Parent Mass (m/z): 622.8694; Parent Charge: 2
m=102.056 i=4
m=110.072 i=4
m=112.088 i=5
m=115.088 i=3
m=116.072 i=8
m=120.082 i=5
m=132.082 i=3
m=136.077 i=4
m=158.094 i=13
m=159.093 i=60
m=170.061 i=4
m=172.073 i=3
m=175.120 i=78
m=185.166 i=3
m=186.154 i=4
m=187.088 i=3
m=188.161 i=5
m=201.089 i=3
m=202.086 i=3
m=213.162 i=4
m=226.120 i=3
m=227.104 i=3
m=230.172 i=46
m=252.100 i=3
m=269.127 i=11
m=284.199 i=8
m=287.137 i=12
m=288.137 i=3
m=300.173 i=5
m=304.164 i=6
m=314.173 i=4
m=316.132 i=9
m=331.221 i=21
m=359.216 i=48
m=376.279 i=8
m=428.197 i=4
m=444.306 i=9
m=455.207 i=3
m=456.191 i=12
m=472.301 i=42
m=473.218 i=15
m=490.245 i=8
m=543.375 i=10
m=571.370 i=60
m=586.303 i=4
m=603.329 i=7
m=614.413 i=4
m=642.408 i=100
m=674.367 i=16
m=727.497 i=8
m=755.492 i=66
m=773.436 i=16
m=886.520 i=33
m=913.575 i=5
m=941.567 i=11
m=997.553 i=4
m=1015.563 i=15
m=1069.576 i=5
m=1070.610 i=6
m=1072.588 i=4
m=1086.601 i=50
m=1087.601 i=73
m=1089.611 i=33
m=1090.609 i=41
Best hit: (tmt)-ELVALWER
Match confidence: 99%
Monoisotopic mass: 1243.7128 Da
Mass error: +9.2 ppm
Matched intensity: 69%
Bonds covered: 7 of 7
Protein match: Ribonuclease, Rne/Rng family (Dhaf_4339, B8FUS4)
Protein positions: 186-193
Species: Desulfitobacterium hafniense
Neutral mass: 1243.724 Da
Labelled peaks: 642.408 -> b4; 175.120 -> y1; 755.492 -> b5; 159.093 -> imm. W; 571.370 -> b3; 359.216 -> b1; 230.172 -> cleaved tag; 472.301 -> b2; 886.520 -> y7; 331.221 -> a1; 674.367 -> y5; 773.436 -> y6; 473.218 -> y3-NH3; 158.094 -> y1-NH3; 287.137 -> y2-NH3; 941.567 -> b6; 543.375 -> a3; 444.306 -> a2; 316.132 -> WE internal; 490.245 -> y3; 284.199 -> LVA internal; 727.497 -> a5; 603.329 -> y4; 1070.610 -> b7; 304.164 -> y2; 112.088 -> imm. R-NH3; 300.173 -> LW internal; 913.575 -> a6; 213.162 -> LV internal; 102.056 -> imm. E; 586.303 -> y4-NH3; 614.413 -> a4; 185.166 -> LV-CO internal; 288.137 -> WE-CO internal

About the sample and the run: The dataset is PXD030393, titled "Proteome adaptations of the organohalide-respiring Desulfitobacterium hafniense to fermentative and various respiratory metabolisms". Organism: Desulfitobacterium hafniense DCB-2. Conditions of this sample: strain: DCB-2; material: cells; extract: OFF-Gel peptide fraction; fraction: 02. Proteolysis was carried out with trypsin. Acquired on Orbitrap Fusion Lumos with HCD.